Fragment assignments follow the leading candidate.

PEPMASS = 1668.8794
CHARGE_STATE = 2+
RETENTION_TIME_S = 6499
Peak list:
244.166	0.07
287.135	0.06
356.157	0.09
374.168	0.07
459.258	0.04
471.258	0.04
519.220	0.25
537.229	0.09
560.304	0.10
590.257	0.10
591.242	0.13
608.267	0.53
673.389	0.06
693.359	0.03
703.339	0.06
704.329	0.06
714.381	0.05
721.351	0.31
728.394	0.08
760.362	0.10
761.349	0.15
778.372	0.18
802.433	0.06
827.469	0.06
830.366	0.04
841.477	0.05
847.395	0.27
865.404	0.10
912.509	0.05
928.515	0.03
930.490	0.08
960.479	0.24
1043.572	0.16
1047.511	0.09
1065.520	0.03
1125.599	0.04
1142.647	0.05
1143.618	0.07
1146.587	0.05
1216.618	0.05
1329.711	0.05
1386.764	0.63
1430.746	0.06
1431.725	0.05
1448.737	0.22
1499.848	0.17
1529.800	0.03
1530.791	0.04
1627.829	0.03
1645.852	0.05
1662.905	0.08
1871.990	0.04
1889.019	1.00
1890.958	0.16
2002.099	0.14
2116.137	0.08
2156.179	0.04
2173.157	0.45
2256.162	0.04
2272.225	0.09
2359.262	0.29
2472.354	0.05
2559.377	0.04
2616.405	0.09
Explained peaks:
- 244.166: y2 +PK
- 459.258: y4 +SQ
- 560.304: y5 +T
- 673.389: y6 +I
- 802.433: y7 +E
- 930.490: y8 +Q
- 1043.572: y9 +L
- 1142.647: y10 +V
- 1386.764: y12 +PF
- 1499.848: y13 +L
- 1662.905: y14 +Y
- 1889.019: y16 +PE
- 2002.099: y17 +L
- 2116.137: y18 +N
- 2173.157: y19 +G
- 2272.225: y20 +V
- 2359.262: y21 +S
- 2472.354: y22 +I
- 2559.377: y23 +S
- 2616.405: y24 +G
- 287.135: b3 +(+57.02)-SAA
- 374.168: b4 +S
- 537.229: b5 +Y
- 608.267: b6 +A
- 721.351: b7 +L
- 778.372: b8 +G
- 865.404: b9 +S
- 1065.520: b11 +IS
- 1448.737: b15
- 1871.990: y16-NH3
- 356.157: b4-H2O
- 519.220: b5-H2O
- 590.257: b6-H2O
- 703.339: b7-H2O
- 760.362: b8-H2O
- 847.395: b9-H2O
- 960.479: b10-H2O
- 1047.511: b11-H2O
- 1146.587: b12-H2O
- 1431.725: b15-NH3
- 693.359: a7
- 714.381: int PFVLQE
Interpretation: (+57.02)-SAASYALGSISVGNLPEYLPFVLQEITSQPK (tentative, 50%)
Neutral mass: 3335.744 Da

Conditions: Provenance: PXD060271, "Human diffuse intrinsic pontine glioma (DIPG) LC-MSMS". Sample organism: Homo sapiens. Digestion: trypsin. MS instrument: Q Exactive HF | fragmentation: HCD.